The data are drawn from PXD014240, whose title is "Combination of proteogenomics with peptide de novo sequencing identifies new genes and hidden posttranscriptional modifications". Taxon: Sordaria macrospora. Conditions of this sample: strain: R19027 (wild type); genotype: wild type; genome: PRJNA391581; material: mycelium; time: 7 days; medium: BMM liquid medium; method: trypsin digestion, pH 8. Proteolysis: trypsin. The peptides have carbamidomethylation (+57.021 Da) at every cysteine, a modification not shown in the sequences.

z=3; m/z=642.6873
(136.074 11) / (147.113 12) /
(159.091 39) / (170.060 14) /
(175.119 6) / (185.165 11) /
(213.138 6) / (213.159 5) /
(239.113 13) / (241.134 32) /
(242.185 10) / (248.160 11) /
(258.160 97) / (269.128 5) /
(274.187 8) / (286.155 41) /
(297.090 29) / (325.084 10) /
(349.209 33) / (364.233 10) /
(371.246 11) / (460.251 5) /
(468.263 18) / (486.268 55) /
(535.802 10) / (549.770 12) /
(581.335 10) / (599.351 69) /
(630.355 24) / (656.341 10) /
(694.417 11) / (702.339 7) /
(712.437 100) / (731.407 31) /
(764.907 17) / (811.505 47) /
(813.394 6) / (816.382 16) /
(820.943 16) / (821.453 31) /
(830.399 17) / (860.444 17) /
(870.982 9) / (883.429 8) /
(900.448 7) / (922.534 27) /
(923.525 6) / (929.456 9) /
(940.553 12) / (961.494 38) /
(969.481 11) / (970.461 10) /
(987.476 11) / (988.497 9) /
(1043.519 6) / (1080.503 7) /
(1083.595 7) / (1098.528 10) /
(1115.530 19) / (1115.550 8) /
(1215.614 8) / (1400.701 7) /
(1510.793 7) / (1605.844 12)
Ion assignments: 147.11 -> y1 | 159.09 -> W immonium | 185.17 -> int. VL-CO | 213.16 -> int. VL | 239.11 -> int. HT | 242.19 -> int. LK | 248.16 -> y2 | 258.16 -> a2 | 286.16 -> b2 | 349.21 -> y3 | 364.23 -> int. ILH | 371.25 -> a3 | 468.26 -> y4-H2O | 486.27 -> y4 | 549.77 -> b10-NH3²⁺ | 581.34 -> y5-H2O | 599.35 -> y5 | 694.42 -> y6-H2O | 712.44 -> y6 | 811.51 -> y7 | 820.94 -> y15²⁺ | 883.43 -> b8-NH3 | 900.45 -> b8 | 922.53 -> y8-NH3 | 969.48 -> b9-H2O | 970.46 -> b9-NH3 | 987.48 -> b9 | 1098.53 -> b10-NH3 | 1115.55 -> b10 | 1510.79 -> y14-NH3
Candidate: WVLKDSNGSQVILHTTK 99%
PTMs: none
Elemental formula: C86H140N24O26
Calculated mass: 1925.0371 Da
Precursor mass error: +1.6 ppm
Explained intensity: 61%
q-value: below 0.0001
Protein's organism: Sordaria macrospora